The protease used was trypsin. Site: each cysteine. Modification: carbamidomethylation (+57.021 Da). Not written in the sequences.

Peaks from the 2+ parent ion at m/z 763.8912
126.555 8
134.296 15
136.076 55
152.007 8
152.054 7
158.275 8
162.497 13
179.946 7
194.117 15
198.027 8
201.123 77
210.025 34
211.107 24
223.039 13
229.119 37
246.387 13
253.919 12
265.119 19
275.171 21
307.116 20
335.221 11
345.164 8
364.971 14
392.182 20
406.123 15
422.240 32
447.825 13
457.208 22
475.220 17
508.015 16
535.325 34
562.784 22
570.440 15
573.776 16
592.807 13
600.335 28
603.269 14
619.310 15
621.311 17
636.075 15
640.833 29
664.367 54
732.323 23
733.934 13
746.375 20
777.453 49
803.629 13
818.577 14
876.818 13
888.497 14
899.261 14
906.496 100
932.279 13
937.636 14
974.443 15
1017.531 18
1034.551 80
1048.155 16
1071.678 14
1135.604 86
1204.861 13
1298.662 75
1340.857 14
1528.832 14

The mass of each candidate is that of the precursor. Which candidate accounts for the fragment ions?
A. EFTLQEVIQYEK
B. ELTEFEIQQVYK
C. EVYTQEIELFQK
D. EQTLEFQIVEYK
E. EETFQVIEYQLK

Candidate C.

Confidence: 0.99
Ion assignments: y2 +QK 275.17, y3 +F 422.24, y4 +L 535.33, y5 +E 664.37, y6 +I 777.45, y7 +E 906.50, y8 +Q 1034.55, y9 +T 1135.60, y10 +Y 1298.66, b2 +EV 229.12, b3 +Y 392.18, y8-17 1017.53, y10-18^2+ 640.83, b2-18 211.11, b4-18 475.22, b6-18 732.32, b8-18 974.44, a2 201.12, int. YT 265.12, Imm-Y 136.08